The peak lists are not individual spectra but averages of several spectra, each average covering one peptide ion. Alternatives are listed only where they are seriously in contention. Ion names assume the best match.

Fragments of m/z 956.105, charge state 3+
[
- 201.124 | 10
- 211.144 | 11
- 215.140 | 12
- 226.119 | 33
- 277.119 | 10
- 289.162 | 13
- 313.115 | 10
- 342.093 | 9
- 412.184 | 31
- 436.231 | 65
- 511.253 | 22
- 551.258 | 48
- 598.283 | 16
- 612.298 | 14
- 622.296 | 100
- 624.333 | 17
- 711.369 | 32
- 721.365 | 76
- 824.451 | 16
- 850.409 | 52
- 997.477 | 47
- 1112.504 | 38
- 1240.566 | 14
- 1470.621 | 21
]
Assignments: 289.16 = y2, 436.23 = y3, 551.26 = y4, 622.30 = y5, 721.37 = y6, 850.41 = y7, 997.48 = y8, 1112.50 = y9, 1240.57 = y10, 1470.62 = y12, 201.12 = b2, 612.30 = b6, 711.37 = b7, 824.45 = b8, 215.14 = int(TL), 226.12 = int(PQ), 277.12 = int(FE), 412.18 = int(PQGE), 511.25 = int(PQGEV), 624.33 = int(PQGEVI)
Putative peptide: ISPQGEVINDTLEDDQDFEVADFNR
Estimated probability: 99%
Lower-ranked matches: none found
Elemental formula: C122H184N32O48
Calculated monoisotopic mass: 2865.2941 Da
Bonds covered: 14 of 24
Protein's organism: Escherichia coli
Residues whose order the peaks leave open: I1-S2, P3-E6, N9-E13, N24-R25

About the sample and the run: The sample material stems from Escherichia coli. These are HCD spectra.